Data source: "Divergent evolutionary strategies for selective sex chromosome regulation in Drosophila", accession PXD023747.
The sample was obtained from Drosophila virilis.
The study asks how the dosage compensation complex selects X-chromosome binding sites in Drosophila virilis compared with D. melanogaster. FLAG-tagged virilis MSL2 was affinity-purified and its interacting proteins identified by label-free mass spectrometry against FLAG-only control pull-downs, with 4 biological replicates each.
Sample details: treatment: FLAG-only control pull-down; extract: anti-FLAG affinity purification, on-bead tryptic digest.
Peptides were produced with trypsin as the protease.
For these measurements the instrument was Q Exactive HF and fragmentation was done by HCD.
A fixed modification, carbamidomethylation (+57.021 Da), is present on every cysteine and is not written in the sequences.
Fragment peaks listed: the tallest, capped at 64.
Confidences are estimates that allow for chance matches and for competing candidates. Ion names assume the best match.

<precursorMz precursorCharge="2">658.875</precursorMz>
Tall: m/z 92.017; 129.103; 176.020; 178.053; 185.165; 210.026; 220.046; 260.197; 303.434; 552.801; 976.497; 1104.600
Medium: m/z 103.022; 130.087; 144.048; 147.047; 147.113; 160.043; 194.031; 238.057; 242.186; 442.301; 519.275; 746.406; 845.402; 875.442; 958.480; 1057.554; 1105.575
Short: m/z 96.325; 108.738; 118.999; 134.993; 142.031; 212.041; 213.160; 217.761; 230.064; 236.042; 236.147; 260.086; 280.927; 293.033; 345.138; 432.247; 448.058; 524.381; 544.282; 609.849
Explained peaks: 129.103 y1-H2O, 130.087 y1-NH3, 147.113 y1, 185.165 a2, 213.160 b2, 242.186 y2-H2O, 260.086 int. SGD, 260.197 y2, 345.138 int. TEN, 432.247 y4, 442.301 b4, 519.275 y5, 544.282 y10-NH3++, 552.801 y10++, 746.406 y7, 875.442 y8, 958.480 y9-H2O, 976.497 y9, 1057.554 b10, 1104.600 y10
Matches:
1) VLKTENISGDIK, 99%
Modifications: none
Molecular formula: C57H101N15O20
Organism: Drosophila virilis
Observed mass: 1315.735 Da